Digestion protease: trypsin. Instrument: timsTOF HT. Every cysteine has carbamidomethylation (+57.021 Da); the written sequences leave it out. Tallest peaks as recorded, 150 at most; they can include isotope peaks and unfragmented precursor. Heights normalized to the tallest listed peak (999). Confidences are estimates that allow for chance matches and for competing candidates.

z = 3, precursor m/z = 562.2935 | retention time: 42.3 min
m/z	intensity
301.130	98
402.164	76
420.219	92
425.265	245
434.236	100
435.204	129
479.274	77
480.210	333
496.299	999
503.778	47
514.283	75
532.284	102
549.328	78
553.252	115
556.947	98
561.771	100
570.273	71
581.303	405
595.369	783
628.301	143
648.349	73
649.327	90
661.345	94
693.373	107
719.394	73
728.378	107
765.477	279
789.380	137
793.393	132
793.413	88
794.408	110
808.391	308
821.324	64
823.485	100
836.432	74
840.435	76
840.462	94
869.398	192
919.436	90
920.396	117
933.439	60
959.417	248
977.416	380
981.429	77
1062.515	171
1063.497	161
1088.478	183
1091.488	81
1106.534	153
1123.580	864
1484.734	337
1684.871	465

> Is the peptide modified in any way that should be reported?
Yes: oxidation on M6.

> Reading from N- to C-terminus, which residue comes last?
Arginine, R.

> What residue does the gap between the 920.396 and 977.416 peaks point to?
Here the gap is 57.020, a match for glycine (G) with its residue mass of 57.021.

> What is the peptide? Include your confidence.
VTYHNM[+15.9949]TGGIVALHR
Certainty: confident, 99%

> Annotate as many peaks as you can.
y3	425.265
y4	496.299
y5	595.369
y7	765.477
y12(2+)	661.345
y13	1484.734
y14(2+)	793.393
b8	920.396
b9	977.416
y4-NH3	479.274
b9-H2O(2+)	480.210
precursor	1684.871
internal-YH	301.130

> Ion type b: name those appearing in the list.
b8 and b9.

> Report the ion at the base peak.
The ion at m/z 496.299 is y4, corresponding to the last 4 residues (ALHR), charge 1+.

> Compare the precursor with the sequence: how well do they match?
The deviation from the calculated m/z of 562.2911 is +4.2 ppm.

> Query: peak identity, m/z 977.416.
m/z 977.416 is assigned as b9, that is, the first 9 residues (VTYHNMTGG), charge 1+.